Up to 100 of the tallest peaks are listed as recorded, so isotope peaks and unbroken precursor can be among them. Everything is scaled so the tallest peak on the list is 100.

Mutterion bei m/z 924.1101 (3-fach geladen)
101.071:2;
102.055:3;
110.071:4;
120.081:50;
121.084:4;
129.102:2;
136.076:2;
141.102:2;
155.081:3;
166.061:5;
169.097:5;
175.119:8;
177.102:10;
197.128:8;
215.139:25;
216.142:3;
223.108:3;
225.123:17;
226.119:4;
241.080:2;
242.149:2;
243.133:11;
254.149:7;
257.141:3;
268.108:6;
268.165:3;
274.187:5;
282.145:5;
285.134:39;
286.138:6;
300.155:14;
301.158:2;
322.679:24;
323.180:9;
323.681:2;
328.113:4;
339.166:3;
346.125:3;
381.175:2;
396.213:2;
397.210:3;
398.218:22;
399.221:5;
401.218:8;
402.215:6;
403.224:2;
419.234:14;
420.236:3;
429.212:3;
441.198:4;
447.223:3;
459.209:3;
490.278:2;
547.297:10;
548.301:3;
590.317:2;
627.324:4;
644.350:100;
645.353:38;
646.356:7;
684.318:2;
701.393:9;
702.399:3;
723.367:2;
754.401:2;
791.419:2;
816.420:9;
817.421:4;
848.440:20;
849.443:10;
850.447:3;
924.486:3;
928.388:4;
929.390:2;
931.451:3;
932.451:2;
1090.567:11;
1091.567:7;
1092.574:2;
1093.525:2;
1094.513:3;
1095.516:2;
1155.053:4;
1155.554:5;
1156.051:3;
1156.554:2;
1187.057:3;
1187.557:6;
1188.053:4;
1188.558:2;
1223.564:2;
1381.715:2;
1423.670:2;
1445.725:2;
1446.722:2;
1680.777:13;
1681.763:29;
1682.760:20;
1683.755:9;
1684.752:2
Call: FHIPAVESAEEDPVDKFHQNVM[+15.9949]SK
Confidence in the match: highly likely
PTMs: oxidation on M22
Matched intensity: 28%
Bond coverage: 4 of 23
From protein: FACT complex subunit Ssrp1 (Ssrp, Q05344)
Measured neutral mass: 2769.308 Da
Annotation:
381.175: y3+
1445.725: y12+
723.367: y12++
1187.057: y21++
285.134: b2+
398.218: b3+
129.102: y1-H2O+
1381.715: y12-CH4SO+
1094.513: y19-NH3++
1155.053: y21-CH4SO++
257.141: a2+
268.165: int(PAV)
282.145: int(AVE-H2O)
300.155: int(AVE)
397.210: int(PAVE)
441.198: int(EDPV)
101.071: immonium Q
102.055: immonium E
110.071: immonium H
120.081: immonium F
121.084: immonium F M+1
286.138: b2+ M+1
301.158: int(AVE) M+1
399.221: b3+ M+1
1155.554: y21-CH4SO++ M+1
1156.051: y21-CH4SO++ M+2
1156.554: y21-CH4SO++ M+3
1187.557: y21++ M+1
1188.053: y21++ M+2
1188.558: y21++ M+3
1446.722: y12+ M+1

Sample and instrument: The biological source of the sample is Drosophila melanogaster. Proteins were cut into peptides with trypsin. Mass spectrometer: Q Exactive. Fragmentation method: HCD.